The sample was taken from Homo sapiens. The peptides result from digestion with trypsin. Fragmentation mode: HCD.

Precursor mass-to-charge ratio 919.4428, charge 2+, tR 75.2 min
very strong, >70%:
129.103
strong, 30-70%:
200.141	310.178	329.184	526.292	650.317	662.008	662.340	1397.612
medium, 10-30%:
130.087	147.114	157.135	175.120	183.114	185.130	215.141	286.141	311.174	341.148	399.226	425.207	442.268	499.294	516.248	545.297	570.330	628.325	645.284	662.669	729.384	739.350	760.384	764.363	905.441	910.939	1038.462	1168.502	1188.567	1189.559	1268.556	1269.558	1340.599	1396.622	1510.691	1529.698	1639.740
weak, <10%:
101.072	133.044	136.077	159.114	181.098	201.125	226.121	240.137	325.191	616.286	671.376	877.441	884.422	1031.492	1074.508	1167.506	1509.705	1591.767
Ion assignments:
- 101.07: immonium Q
- 129.10: y1-H2O
- 130.09: y1-NH3
- 133.04: immonium C(cam)
- 136.08: immonium Y
- 147.11: y1
- 183.11: b2-NH3
- 200.14: b2
- 310.18: y2
- 311.17: b3-H2O
- 329.18: b3
- 341.15: int N(deam)PQ
- 425.21: y3
- 442.27: b4
- 499.29: b5
- 570.33: b6
- 650.32: y5
- 671.38: b7
- 910.94: p-NH3++
- 1038.46: y8
- 1167.51: y9
- 1168.50: y9 isotope
- 1188.57: b11
- 1268.56: y10
- 1269.56: y10 isotope
- 1396.62: y12
- 1509.71: y13
- 1510.69: b14-H2O
Proposed sequence: AKELGATEC(cam)IN(deam)PQDYK
Confidence: secure
Modified residues: carbamidomethylation on C9 and deamidation on N11
Formula: C78H124N20O29S
Theoretical neutral mass: 1836.8564 Da
Share of listed intensity explained: 53%
Bond coverage: 11 of 15
Residues whose order the peaks leave open: A1-K2, C9-N11, P12-Q13